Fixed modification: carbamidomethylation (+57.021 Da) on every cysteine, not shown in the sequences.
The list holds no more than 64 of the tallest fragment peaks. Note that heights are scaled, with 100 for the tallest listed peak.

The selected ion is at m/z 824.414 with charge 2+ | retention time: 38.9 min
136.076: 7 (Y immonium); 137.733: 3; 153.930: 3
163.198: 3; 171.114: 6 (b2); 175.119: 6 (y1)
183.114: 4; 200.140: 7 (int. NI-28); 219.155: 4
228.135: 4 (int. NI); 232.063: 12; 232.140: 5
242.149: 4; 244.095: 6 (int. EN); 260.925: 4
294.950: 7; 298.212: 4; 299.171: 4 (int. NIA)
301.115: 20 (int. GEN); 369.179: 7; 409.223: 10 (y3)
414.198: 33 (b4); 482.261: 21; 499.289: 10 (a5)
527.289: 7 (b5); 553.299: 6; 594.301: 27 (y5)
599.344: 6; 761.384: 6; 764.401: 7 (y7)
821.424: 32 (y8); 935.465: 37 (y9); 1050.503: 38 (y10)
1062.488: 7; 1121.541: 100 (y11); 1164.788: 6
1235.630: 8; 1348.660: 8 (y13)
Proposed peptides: {"LGENIADNGGLGQAYR": "99%"}
Mods: none
Matched intensity: 75%
Bonds covered: 11 of 15
Protein: Neprilysin (MME, P08473)
Measured neutral mass: 1646.813 Da

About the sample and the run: The sample was prepared from Homo sapiens. Fragmentation technique: HCD.